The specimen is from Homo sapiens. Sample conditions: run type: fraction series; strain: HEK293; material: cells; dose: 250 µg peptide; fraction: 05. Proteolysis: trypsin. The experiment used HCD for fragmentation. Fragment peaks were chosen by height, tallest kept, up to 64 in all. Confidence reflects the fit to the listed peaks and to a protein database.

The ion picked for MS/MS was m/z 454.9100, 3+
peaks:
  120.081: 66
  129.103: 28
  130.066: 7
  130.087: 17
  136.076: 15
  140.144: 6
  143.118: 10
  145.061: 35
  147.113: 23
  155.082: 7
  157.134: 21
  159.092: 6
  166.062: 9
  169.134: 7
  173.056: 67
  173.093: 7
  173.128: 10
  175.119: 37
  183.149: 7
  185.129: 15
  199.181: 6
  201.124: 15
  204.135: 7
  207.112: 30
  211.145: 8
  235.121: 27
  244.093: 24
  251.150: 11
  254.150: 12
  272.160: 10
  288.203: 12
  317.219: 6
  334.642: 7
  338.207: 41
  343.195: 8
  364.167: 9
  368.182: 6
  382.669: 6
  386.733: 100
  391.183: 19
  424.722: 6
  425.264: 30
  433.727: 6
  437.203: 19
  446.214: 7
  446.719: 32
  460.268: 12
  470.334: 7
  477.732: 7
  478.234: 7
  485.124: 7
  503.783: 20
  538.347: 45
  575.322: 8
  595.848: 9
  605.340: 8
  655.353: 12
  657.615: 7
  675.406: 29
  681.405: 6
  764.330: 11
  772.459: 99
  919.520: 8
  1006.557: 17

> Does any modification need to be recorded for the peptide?
Yep: carbamylation on the N-terminus.

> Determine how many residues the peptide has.
The peptide has 11 residues.

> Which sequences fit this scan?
{"[Carbamyl]-EALSFPHLHLR": "fairly confident"}

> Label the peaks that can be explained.
imm(F) (120.081), a1 (145.061), AL-CO internal (157.134), b1 (173.056), LS-CO internal (173.128), y1 (175.119), AL internal (185.129), LS internal (201.124), PH internal (235.121), b2 (244.093), HL internal (251.150), ALS-H2O internal (254.150), ALS internal (272.160), y2 (288.203), y5^2 (338.207), y6^2 (386.733), y3 (425.264), y7^2 (460.268), y8^2 (503.783), y4 (538.347), y10^2 (595.848), y5 (675.406), y6 (772.459), y7 (919.520), y8 (1006.557)

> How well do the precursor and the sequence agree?
Since the calculated m/z is 454.9141, the error works out to -9.0 ppm.

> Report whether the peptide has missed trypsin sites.
No missed sites.

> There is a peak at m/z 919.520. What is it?
m/z 919.520 = y7; the last 7 residues (FPHLHLR), charge 1+.

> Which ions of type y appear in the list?
y1, y2, y3, y4, y5, y6, y7, y8 and y10.